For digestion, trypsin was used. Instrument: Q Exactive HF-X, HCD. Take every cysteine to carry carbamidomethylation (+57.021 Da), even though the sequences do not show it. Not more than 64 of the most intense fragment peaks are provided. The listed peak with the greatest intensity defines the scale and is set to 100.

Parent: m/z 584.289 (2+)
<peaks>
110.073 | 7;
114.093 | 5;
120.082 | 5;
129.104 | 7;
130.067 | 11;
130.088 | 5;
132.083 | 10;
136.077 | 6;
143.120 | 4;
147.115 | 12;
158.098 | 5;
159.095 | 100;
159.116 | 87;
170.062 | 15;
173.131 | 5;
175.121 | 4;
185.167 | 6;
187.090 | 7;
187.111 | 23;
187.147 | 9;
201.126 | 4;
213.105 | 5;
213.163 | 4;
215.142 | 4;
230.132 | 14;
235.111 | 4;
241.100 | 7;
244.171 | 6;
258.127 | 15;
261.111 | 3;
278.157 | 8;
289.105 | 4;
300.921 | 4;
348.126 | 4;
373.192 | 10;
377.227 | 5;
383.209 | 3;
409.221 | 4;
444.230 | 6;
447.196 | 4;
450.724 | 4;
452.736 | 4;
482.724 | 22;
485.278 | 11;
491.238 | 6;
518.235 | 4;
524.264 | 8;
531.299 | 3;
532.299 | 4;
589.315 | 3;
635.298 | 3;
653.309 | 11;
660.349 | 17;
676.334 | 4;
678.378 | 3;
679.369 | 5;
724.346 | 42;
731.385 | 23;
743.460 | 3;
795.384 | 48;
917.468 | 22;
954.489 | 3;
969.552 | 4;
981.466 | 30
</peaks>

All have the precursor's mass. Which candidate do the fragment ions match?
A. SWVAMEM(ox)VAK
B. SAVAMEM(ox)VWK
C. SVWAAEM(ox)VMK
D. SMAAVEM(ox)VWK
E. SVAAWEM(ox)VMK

C: SVWAAEM(ox)VMK. b and y ions with a match: 5 for A, 1 for B, 12 for C, 1 for D and 8 for E.

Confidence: near certain, 99%
Assignments: {"147.115": "y1 +K", "278.157": "y2 +M", "377.227": "y3 +V", "524.264": "y4 +M(ox)", "653.309": "y5 +E", "724.346": "y6 +A", "795.384": "y7 +A", "981.466": "y8 +W", "491.238": "y8²⁺", "187.111": "b2 +SV", "373.192": "b3 +W", "444.230": "b4 +A", "129.104": "y1-H2O", "130.088": "y1-NH3", "635.298": "y5-H2O", "660.349": "y6-CH4SO", "731.385": "y7-CH4SO", "917.468": "y8-CH4SO", "482.724": "y8-NH3²⁺", "159.116": "a2", "230.132": "WA-CO internal", "258.127": "WA internal", "348.126": "AEM(ox) internal", "447.196": "AEM(ox)V internal", "159.095": "immonium W"}